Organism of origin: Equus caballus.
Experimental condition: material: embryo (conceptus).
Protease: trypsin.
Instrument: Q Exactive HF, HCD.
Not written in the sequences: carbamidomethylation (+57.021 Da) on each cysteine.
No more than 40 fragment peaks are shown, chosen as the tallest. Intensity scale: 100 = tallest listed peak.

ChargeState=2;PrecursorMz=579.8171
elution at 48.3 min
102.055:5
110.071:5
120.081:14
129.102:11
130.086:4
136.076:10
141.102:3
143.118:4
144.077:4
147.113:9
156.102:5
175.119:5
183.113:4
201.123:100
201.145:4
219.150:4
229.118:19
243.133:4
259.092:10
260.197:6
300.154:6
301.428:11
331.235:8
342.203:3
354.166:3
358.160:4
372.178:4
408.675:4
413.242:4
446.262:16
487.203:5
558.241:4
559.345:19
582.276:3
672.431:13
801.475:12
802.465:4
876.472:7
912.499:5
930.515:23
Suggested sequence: DIEEIIDALK
Confidence: 0.99
Modified residues: none | Precursor mass error: +1.4 ppm | Share of listed intensity explained: 77% | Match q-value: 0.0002 | Protein match: NADH dehydrogenase [ubiquinone] flavoprotein 2, mitochondrial (NDUFV2, A0A9L0RXB1) | Residues: 215-224 | Protein's organism: Equus caballus | Stretches of unproven order: D1-I2
Interpreted peaks: 102.055 Imm-E, 129.102 y1-H2O+, 130.086 y1-NH3+, 147.113 y1+, 201.123 a2+, 229.118 b2+, 243.133 int IE, 259.092 int EE, 260.197 y2+, 300.154 int IDA, 331.235 y3+, 342.203 int IID, 354.166 int IEE-H2O, 358.160 b3+, 372.178 int IEE, 413.242 int IIDA, 446.262 y4+, 487.203 b4+, 559.345 y5+, 582.276 b5-H2O+, 672.431 y6+, 801.475 y7+, 912.499 y8-H2O+, 930.515 y8+